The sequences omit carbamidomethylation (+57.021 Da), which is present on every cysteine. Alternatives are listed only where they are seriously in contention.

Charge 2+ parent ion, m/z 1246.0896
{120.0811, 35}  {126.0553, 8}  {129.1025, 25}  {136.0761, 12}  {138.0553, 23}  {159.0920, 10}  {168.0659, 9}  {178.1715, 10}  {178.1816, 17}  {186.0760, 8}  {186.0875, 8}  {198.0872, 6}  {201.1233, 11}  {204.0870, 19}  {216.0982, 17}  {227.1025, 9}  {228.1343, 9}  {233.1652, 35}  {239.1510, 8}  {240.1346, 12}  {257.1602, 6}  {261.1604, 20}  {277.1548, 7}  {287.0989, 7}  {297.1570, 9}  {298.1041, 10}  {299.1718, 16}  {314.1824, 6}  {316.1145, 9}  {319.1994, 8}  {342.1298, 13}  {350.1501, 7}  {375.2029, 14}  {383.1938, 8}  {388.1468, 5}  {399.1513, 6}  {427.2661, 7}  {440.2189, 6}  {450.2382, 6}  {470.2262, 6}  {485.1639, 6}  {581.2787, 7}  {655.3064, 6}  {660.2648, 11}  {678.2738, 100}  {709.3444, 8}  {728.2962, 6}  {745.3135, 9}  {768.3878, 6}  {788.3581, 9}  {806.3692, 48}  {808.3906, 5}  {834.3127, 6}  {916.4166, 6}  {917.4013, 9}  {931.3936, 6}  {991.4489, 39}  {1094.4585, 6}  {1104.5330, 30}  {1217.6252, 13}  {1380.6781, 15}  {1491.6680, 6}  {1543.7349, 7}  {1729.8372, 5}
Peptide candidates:
- FLNTNGDWYYILGQKPEDGGGF (confidence 0.90)
Mods: none
Monoisotopic mass: 2490.1492 Da
Share of listed intensity explained: 69%
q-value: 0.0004
Neutral mass: 2490.165 Da
Termini: one end was not made by the enzyme
Residues the ladder does not order: F1-L2, T4-D7, G13-Q14, P16-F22
Peak annotations:
{120.0811, 35} [immonium F]  {126.0553, 8} [none]  {129.1025, 25} [none]  {136.0761, 12} [immonium Y]  {138.0553, 23} [none]  {159.0920, 10} [immonium W]  {168.0659, 9} [none]  {178.1715, 10} [none]  {178.1816, 17} [none]  {186.0760, 8} [none]  {186.0875, 8} [int. GQ]  {198.0872, 6} [int. NT-H2O]  {201.1233, 11} [none]  {204.0870, 19} [none]  {216.0982, 17} [int. NT]  {227.1025, 9} [int. PE]  {228.1343, 9} [int. LN]  {233.1652, 35} [a2]  {239.1510, 8} [none]  {240.1346, 12} [none]  {257.1602, 6} [int. QK]  {261.1604, 20} [b2]  {277.1548, 7} [int. YI]  {287.0989, 7} [int. NGD]  {297.1570, 9} [none]  {298.1041, 10} [none]  {299.1718, 16} [int. LGQ]  {314.1824, 6} [int. GQK]  {316.1145, 9} [none]  {319.1994, 8} [none]  {342.1298, 13} [int. PED]  {350.1501, 7} [int. WY]  {375.2029, 14} [b3]  {383.1938, 8} [none]  {388.1468, 5} [int. TNGD]  {399.1513, 6} [int. PEDG]  {427.2661, 7} [int. LGQK]  {440.2189, 6} [int. YYI]  {450.2382, 6} [none]  {470.2262, 6} [int. KPED]  {485.1639, 6} [none]  {581.2787, 7} [none]  {655.3064, 6} [none]  {660.2648, 11} [y7-H2O]  {678.2738, 100} [y7]  {709.3444, 8} [none]  {728.2962, 6} [none]  {745.3135, 9} [b7-NH3]  {768.3878, 6} [none]  {788.3581, 9} [y8-H2O]  {806.3692, 48} [y8]  {808.3906, 5} [none]  {834.3127, 6} [none]  {916.4166, 6} [y9-H2O]  {917.4013, 9} [y9-NH3]  {931.3936, 6} [b8-NH3]  {991.4489, 39} [y10]  {1094.4585, 6} [b9-NH3]  {1104.5330, 30} [y11]  {1217.6252, 13} [y12]  {1380.6781, 15} [y13]  {1491.6680, 6} [none]  {1543.7349, 7} [y14]  {1729.8372, 5} [y15]

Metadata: Enzyme: trypsin. Spectra were recorded on Orbitrap Fusion Lumos using HCD fragmentation.